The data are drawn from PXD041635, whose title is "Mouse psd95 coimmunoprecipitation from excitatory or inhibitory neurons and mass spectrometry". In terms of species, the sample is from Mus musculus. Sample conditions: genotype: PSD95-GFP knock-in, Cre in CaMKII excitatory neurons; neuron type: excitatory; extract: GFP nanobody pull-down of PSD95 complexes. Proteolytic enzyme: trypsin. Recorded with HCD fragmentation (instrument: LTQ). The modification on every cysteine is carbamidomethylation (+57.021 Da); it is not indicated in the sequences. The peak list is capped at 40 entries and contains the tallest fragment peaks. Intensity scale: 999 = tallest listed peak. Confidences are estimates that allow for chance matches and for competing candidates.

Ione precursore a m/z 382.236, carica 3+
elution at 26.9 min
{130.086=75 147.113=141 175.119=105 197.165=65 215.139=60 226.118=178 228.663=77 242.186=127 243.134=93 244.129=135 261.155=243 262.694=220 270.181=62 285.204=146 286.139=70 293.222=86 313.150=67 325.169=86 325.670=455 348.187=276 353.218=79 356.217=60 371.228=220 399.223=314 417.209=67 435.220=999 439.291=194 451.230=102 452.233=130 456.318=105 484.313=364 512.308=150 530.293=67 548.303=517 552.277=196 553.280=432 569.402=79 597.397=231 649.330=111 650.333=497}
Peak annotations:
130.086 → y1-NH3
147.113 → y1
215.139 → int. EL-CO
242.186 → b2
243.134 → int. EL
244.129 → y2-NH3
261.155 → y2
348.187 → y3
353.218 → b3-H2O
356.217 → int. ELI
371.228 → b3
417.209 → y4-H2O
435.220 → y4
456.318 → a4
484.313 → b4
530.293 → y5-H2O
548.303 → y5
569.402 → a5
597.397 → b5
Leading candidate: LKELILSSNK (0.99)
Mods: none
Monoisotopic mass: 1143.6863 Da
Precursor neutral mass: 1143.686 Da